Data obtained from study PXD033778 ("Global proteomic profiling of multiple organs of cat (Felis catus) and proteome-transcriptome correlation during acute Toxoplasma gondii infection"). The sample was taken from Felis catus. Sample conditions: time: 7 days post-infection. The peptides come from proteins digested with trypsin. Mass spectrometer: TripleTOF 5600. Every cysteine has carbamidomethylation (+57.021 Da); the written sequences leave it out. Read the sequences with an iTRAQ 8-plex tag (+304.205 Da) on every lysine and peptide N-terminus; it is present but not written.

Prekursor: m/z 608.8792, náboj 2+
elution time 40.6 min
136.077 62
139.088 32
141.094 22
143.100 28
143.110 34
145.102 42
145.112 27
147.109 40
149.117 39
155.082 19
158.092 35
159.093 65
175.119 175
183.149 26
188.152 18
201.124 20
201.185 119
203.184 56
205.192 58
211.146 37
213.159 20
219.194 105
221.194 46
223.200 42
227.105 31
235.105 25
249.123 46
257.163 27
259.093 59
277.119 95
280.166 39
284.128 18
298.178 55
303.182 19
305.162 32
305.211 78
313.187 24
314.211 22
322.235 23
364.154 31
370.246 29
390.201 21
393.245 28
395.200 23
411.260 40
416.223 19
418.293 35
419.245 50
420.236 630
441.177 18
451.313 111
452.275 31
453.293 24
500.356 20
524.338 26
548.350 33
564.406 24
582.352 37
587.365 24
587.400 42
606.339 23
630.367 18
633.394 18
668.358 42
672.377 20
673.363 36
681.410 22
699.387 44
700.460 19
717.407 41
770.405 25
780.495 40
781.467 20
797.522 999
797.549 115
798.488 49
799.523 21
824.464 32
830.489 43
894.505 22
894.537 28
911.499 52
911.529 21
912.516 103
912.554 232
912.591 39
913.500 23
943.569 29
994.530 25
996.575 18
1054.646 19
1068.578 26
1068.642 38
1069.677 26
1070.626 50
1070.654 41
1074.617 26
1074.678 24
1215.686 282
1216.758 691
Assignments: y1-NH3 = 158.092, y1 = 175.119, y2-NH3 = 257.163, whole tag = 305.211, y3-NH3 = 370.246, int. PLSI = 411.260, b1 = 420.236, y4 = 500.356, b3 = 630.367, b4-H2O = 699.387, y6 = 700.460, b4 = 717.407, y7-NH3 = 780.495, y7 = 797.522, b5 = 830.489, b6 = 943.569, p = 1216.758
Candidate sequences:
  DPLSILVR (prob. 99%)
Modified residues: only the fixed ones | Molecular formula: C48[13C]7H97N14[15N]O15 | Calculated mass: 1215.7494 Da | Precursor mass error: -4.5 ppm | Bond coverage: 7 of 7 | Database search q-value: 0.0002 | Protein match: Ubiquitin-like protein ISG15 (ISG15, B3IX46) | Species: Felis catus